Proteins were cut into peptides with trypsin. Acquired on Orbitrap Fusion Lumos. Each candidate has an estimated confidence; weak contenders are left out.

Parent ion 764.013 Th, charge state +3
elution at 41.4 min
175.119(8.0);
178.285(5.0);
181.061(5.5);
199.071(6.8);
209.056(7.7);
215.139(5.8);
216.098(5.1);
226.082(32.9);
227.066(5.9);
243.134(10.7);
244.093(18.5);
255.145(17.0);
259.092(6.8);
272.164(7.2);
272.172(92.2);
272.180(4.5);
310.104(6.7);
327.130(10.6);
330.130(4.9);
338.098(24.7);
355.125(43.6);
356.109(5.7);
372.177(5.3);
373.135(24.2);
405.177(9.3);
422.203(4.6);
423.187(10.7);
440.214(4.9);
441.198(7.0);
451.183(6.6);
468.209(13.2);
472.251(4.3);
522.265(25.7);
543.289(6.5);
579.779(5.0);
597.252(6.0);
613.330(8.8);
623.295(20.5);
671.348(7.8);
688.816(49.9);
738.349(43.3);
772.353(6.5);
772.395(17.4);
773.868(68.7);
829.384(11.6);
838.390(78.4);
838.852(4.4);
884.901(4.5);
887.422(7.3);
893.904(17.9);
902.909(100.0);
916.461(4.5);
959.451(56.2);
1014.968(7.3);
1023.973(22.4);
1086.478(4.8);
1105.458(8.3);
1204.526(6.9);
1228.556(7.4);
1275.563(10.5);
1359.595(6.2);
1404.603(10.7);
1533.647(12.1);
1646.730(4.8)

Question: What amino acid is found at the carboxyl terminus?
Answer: Arginine (R).

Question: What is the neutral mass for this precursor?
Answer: Using (m/z − 1.00728) × 3, the mass is 2289.017 Da.

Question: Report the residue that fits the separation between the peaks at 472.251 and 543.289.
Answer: They sit 71.038 apart, and that matches alanine (A) (residue mass 71.037).

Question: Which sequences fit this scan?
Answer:
1. ENELEEAVMSDRDTGAAAEPR [very strong, 99%]

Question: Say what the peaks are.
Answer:
y(1) 175.119
y(2) 272.172
y(4) 472.251
y(5) 543.289
y(7) 671.348
y(8) 772.395
y(9) 887.422
y(10)++ 522.265
y(11)++ 579.779
y(12)++ 623.295
y(13)++ 688.816
y(14)++ 738.349
y(15)++ 773.868
y(16)++ 838.390
y(17)++ 902.909
y(18)++ 959.451
y(19)++ 1023.973
b(2) 244.093
b(3) 373.135
b(15)++ 838.852
y(2)-NH3 255.145
y(12)-NH3 1228.556
y(13)-NH3 1359.595
y(16)-H2O++ 829.384
y(17)-H2O++ 893.904
y(19)-H2O++ 1014.968
b(2)-H2O 226.082
b(2)-NH3 227.066
b(3)-H2O 355.125
b(3)-NH3 356.109
b(4)-H2O 468.209
b(5)-H2O 597.252
a(2) 216.098
internal EL-CO 215.139
internal EL 243.134
internal EE 259.092
internal EEA 330.130
internal ELE 372.177

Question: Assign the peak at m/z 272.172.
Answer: m/z 272.172 is assigned as y(2), that is, the last 2 residues (PR), charge 1+.